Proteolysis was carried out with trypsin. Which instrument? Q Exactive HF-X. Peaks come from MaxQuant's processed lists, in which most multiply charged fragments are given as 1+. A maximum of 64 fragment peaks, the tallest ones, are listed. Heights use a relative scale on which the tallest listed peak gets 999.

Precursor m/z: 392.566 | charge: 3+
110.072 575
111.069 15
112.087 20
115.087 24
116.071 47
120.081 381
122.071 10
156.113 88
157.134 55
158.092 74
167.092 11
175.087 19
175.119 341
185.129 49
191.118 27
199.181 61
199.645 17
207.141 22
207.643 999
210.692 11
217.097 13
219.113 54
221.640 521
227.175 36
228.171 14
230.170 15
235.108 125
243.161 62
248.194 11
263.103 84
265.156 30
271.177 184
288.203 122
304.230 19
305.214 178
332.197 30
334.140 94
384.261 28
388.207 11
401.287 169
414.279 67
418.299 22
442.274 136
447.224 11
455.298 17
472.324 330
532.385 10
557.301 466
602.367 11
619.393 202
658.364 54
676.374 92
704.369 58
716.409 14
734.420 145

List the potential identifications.
(+304.21)-HDFAIIR
ID confidence: very strong

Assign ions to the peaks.
  110.07 imm H
  112.09 imm R-NH3
  120.08 imm F
  157.13 internal AI-CO
  158.09 y1-NH3
  175.12 y1
  185.13 internal AI
  191.12 internal FA-CO
  199.18 internal II-CO
  219.11 internal FA
  221.64 b1²⁺
  227.18 internal II
  235.11 internal DF-CO
  263.10 internal DF
  271.18 y2-NH3
  288.20 y2
  305.21 intact tag
  332.20 internal FAI
  334.14 internal DFA
  384.26 y3-NH3
  388.21 b4²⁺
  401.29 y3
  414.28 a1
  442.27 b1
  447.22 internal DFAI
  455.30 y4-NH3
  472.32 y4
  557.30 b2
  602.37 y5-NH3
  619.39 y5
  676.37 a3
  704.37 b3
  716.41 y6-H2O
  734.42 y6

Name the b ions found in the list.
b1, b2, b3 and b4.

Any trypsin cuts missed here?
No missed sites.

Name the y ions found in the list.
y1, y2, y3, y4, y5 and y6.

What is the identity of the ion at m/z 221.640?
m/z 221.640 is labelled b1²⁺, which refers to the first residue (H), charge 2+.